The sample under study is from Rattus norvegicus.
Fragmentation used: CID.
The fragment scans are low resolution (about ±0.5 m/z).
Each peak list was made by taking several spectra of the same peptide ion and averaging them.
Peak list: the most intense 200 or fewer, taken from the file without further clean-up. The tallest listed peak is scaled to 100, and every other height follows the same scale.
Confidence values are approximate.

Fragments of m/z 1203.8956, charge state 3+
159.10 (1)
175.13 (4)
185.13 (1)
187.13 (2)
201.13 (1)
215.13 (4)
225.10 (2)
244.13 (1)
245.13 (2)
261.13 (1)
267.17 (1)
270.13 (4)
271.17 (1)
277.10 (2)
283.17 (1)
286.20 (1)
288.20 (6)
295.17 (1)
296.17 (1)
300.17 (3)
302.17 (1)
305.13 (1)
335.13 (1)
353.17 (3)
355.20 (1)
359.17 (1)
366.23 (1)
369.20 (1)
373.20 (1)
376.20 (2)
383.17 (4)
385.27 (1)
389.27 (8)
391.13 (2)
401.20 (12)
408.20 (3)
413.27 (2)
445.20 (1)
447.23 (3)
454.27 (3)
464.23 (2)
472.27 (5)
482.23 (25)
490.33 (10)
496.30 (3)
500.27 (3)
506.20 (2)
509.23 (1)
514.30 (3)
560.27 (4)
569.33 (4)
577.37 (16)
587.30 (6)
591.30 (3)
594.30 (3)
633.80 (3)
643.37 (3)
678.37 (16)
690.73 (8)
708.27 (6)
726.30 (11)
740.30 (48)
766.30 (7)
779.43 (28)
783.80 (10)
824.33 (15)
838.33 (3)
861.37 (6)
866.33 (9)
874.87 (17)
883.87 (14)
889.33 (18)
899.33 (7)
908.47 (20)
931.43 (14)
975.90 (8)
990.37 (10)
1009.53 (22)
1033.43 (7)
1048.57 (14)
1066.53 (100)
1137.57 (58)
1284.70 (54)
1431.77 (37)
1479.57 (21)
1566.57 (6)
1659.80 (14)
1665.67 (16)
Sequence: HSQEPM(+15.99)YTM(+15.99)ENVSVTLADLFFAGTETTSTTLR, probability 0.99
Modifications: oxidation on M6 and oxidation on M9; Chemical formula: C155H241N39O56S2; Matched intensity: 85%; From protein: Cytochrome P450 2E1 (Cyp2e1, P05182); Stretches of unproven order: H1-S2, P5-M6, M9-N11
What each peak is:
mz,ion
1066.53,y10+
1137.57,y11+
1284.70,y12+
740.30,b12++
1431.77,y13+
779.43,y7+
482.23,b4+
1009.53,y9+
1479.57,b12+
908.47,y8+
889.33,b7+
874.87,b15-H2O++
577.37,y5+
1665.67,b14+
678.37,y6+
824.33,b14-H2O++
1048.57,y10-H2O+
883.87,b15++
931.43,b16-H2O++
1659.80,y15+
726.30,b6+
783.80,b13++
990.37,b8+
490.33,y4+
866.33,y16++
975.90,b17++
690.73,b11++
389.27,y3+
1033.43,b18++
708.27,b6-H2O+
861.37,a7+
1566.57,b13+
288.20,y2+
472.27,y4-H2O+
175.13,y1+
270.13,y2-H2O+
353.17,b3+
225.10,b2+